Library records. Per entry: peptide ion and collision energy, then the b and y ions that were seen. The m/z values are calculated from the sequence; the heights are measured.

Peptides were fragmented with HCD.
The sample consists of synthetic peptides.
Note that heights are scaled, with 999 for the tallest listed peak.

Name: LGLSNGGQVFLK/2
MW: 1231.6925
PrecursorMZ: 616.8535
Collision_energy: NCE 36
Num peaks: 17
147.113 460 y1
171.113 509 b2
260.197 370 y2
284.197 140 b3
371.229 60 b4
407.265 729 y3
431.743 10 y8²⁺
485.272 10 b5
506.334 350 y4
599.315 20 b7
634.392 80 y5
691.414 200 y6
748.435 629 y7
862.478 539 y8
949.510 999 y9
1062.594 70 y10
1119.616 270 y11

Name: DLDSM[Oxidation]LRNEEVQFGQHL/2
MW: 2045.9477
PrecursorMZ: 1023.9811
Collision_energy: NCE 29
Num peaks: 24
229.118 50 b2
269.161 999 y2
344.145 40 b3
397.219 40 y3
431.177 30 b4
454.241 320 y4
601.309 290 y5
610.267 30 b10²⁺
659.801 30 b11²⁺
723.830 40 b12²⁺
729.368 120 y6
797.364 30 b13²⁺
828.436 90 y7
847.398 40 b7
852.412 200 y14²⁺
909.926 70 y15²⁺
957.479 120 y8
958.434 180 b16²⁺
961.441 30 b8
966.468 140 y16²⁺
1090.483 70 b9
1219.526 100 b10
1318.594 90 b11
1446.653 50 b12

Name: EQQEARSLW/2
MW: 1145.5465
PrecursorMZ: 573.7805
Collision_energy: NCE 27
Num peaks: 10
205.097 999 y1
258.108 180 b2
445.230 60 y7²⁺
471.736 50 b8²⁺
561.314 90 y4
632.352 200 y5
761.394 220 y6
829.380 50 b7
889.453 529 y7
942.464 360 b8

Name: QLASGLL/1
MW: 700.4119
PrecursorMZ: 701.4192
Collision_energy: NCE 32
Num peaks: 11
132.102 39 y1
242.150 999 b2
245.186 182 y2
302.207 78 y3
313.187 999 b3
389.239 91 y4
400.219 182 b4
457.241 298 b5
460.277 156 y5
570.325 324 b6
573.361 39 y6

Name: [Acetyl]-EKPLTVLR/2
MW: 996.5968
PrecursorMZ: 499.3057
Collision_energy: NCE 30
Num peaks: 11
175.119 40 y1
288.203 10 y2
300.155 10 b2
349.732 110 y6²⁺
387.271 20 y3
397.208 20 b3
413.779 240 y7²⁺
488.319 70 y4
601.403 60 y5
698.456 999 y6
826.551 20 y7

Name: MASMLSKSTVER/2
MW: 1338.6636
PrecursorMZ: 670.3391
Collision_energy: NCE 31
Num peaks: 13
175.119 272 y1
203.085 182 b2
290.117 363 b3
460.264 91 y8²⁺
525.784 182 y9²⁺
569.300 545 y10²⁺
591.310 454 y5
604.819 272 y11²⁺
719.405 363 y6
806.437 999 y7
919.521 545 y8
1050.561 91 y9
1137.593 272 y10

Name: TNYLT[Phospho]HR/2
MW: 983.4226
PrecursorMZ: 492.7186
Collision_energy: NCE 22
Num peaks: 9
175.119 20 y1
216.098 170 b2
312.178 40 y2
379.161 80 b3
385.173 80 y5²⁺
442.195 60 y6²⁺
492.245 999 b4
606.276 80 y4
769.339 170 y5

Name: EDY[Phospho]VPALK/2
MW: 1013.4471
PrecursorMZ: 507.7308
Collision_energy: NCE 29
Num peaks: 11
147.113 110 y1
245.077 10 b2
260.197 140 y2
331.234 110 y3
428.287 999 y4
443.210 20 y7²⁺
488.106 30 b3
527.355 80 y5
587.175 20 b4
770.385 120 y6
885.412 60 y7

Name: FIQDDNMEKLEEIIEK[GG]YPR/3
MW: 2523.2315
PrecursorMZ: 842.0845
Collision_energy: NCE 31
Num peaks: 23
175.119 100 y1
261.160 360 b2
272.172 330 y2
339.190 50 y4²⁺
435.235 340 y3
460.253 130 y6²⁺
677.373 509 y4
746.835 120 b12²⁺
766.428 110 y11²⁺
806.416 999 y5
919.500 939 y6
953.491 190 y14²⁺
993.398 80 b8
1011.004 190 y15²⁺
1032.584 320 y7
1068.518 689 y16²⁺
1132.547 859 y17²⁺
1161.626 340 y8
1189.089 100 y18²⁺
1234.577 60 b10
1290.669 300 y9
1403.753 200 y10
1492.662 110 b12

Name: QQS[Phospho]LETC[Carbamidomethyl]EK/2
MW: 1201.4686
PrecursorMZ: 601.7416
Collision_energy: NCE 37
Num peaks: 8
147.113 310 y1
257.124 50 b2
276.155 280 y2
436.186 500 y3
537.234 999 y4
666.276 919 y5
779.360 190 y6
946.359 60 y7